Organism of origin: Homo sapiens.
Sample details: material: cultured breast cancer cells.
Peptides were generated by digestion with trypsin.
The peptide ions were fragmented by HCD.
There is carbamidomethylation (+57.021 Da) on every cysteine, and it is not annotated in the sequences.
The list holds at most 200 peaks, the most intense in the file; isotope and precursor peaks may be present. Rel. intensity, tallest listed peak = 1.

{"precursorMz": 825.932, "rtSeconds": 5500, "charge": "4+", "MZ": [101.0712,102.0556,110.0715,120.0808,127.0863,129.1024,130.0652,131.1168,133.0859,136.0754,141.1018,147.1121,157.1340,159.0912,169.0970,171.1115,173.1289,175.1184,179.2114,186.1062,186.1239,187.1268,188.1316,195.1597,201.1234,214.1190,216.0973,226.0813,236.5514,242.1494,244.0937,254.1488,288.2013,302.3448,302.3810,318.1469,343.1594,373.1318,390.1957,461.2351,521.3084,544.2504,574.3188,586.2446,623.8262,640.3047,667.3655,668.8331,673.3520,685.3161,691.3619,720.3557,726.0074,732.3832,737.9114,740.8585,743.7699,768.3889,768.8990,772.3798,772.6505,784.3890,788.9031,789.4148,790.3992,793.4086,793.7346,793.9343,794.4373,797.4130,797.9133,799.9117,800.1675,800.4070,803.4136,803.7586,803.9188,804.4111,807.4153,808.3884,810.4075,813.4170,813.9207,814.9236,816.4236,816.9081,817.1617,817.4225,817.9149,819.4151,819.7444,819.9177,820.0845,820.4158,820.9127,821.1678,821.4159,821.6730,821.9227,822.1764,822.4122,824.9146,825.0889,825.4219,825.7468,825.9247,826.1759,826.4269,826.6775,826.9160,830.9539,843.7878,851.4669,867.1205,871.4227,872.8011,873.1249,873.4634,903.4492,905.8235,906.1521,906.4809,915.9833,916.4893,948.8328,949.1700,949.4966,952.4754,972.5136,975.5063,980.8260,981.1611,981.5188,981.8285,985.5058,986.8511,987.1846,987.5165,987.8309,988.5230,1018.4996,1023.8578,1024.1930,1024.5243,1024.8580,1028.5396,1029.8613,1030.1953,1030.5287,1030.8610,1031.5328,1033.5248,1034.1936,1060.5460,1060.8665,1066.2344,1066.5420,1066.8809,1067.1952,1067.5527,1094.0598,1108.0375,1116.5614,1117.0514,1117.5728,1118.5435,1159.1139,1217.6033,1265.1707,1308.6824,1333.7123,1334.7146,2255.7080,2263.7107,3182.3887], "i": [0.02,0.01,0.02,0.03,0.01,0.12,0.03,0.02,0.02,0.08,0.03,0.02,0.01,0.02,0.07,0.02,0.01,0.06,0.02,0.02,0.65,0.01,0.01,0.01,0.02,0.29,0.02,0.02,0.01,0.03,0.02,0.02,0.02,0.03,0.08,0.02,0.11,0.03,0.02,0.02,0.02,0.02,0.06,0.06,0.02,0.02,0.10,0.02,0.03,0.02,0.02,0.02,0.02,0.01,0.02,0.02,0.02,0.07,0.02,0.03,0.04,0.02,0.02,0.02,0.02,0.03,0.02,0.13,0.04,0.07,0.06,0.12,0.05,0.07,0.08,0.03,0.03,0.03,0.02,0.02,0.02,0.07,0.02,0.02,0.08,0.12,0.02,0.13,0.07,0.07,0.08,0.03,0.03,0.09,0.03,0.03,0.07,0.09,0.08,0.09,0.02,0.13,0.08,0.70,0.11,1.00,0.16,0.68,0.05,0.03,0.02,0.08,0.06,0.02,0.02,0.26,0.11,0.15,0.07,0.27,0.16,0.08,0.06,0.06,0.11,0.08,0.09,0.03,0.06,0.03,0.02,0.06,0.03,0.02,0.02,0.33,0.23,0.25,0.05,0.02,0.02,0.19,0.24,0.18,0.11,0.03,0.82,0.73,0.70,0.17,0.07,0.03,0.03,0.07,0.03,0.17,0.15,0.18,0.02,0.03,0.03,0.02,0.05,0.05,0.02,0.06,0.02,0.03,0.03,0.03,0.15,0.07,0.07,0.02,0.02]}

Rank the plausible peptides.
1) NVENEVSTLKDQLEDLKKVSQNSQLANEK (prob. 99%)

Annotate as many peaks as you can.
101.0712 → imm(Q)
102.0556 → imm(E)
129.1024 → y_1-H2O
130.0652 → y_2-NH3(2+)
147.1121 → y_1
186.1239 → a_2
187.1268 → a_2 isotope
214.1190 → b_2
216.0973 → internal-SQ
226.0813 → internal-EN-H2O
242.1494 → internal-QL
244.0937 → internal-EN
343.1594 → b_3
373.1318 → internal-ENE
390.1957 → y_3
461.2351 → y_4
574.3188 → y_5
586.2446 → b_5
673.3520 → y_12(2+)
685.3161 → b_6
691.3619 → y_18(3+)
772.3798 → y_7-NH3
772.6505 → y_27(4+)
789.4148 → y_7
793.9343 → y_14(2+)
794.4373 → y_14(2+) isotope
797.4130 → y_28(4+)
821.6730 → parent-NH3(4+)
821.9227 → parent-NH3(4+) isotope
822.1764 → parent-NH3(4+) 2nd isotope
825.9247 → parent(4+)
826.1759 → parent(4+) isotope
843.7878 → y_22(3+)
851.4669 → y_15(2+)
867.1205 → b_23(3+)
872.8011 → y_23(3+)
903.4492 → y_8
905.8235 → y_24(3+)
906.1521 → y_24(3+) isotope
906.4809 → y_24(3+) 2nd isotope
915.9833 → y_16(2+)
916.4893 → y_16(2+) isotope
948.8328 → y_25(3+)
949.1700 → y_25(3+) isotope
949.4966 → y_25(3+) 2nd isotope
972.5136 → y_17(2+)
986.8511 → y_26(3+)
987.1846 → y_26(3+) isotope
987.5165 → y_26(3+) 2nd isotope
1029.8613 → y_27(3+)
1030.1953 → y_27(3+) isotope
1030.5287 → y_27(3+) 2nd isotope
1030.8610 → y_27(3+) 3rd isotope
1033.5248 → b_18-H2O(2+)
1094.0598 → y_19(2+)
1118.5435 → y_10
1217.6033 → y_11
1265.1707 → y_22(2+)
1308.6824 → y_23(2+)